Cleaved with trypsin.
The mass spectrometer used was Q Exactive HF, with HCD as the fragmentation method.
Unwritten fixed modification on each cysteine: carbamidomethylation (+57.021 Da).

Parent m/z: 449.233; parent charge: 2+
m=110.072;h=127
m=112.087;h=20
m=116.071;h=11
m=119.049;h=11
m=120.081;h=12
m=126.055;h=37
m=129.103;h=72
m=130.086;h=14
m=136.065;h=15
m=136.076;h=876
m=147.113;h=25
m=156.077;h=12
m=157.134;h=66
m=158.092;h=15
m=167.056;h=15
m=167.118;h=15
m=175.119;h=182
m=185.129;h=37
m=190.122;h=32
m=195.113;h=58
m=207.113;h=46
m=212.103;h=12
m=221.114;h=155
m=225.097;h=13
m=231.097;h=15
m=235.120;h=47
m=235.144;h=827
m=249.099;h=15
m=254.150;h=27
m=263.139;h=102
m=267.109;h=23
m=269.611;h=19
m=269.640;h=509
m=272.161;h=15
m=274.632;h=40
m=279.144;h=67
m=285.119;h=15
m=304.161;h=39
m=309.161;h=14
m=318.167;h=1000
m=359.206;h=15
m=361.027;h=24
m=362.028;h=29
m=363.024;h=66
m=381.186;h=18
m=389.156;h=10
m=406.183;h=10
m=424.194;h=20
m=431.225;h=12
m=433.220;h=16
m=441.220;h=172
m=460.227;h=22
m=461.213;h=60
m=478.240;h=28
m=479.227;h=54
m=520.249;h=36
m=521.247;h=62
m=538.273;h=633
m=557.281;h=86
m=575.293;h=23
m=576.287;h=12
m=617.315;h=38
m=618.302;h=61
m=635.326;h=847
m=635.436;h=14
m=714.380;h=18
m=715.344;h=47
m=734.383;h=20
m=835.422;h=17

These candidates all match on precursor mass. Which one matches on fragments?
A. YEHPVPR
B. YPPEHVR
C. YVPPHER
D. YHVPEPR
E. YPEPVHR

Answer: C
Matching the b and y ions to the spectrum gives 2 for A, 2 for B, 8 for C, 2 for D and 2 for E.

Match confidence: secure, 99%
Assigned peaks: y1 at 175.119; y2 at 304.161; y3 at 441.220; y4 at 538.273; y4^2 at 269.640; y5 at 635.326; y5^2 at 318.167; b2 at 263.139; y1-17 at 158.092; y3-17 at 424.194; y4-17 at 521.247; y5-18 at 617.315; y5-17 at 618.302; y5-18^2 at 309.161; a2 at 235.144; internal PP-28 at 167.118; internal PP at 195.113; internal PH at 235.120; internal HE-18 at 249.099; internal HE at 267.109; internal PPHE at 461.213; immonium H at 110.072; immonium R-17 at 112.087; immonium Y at 136.076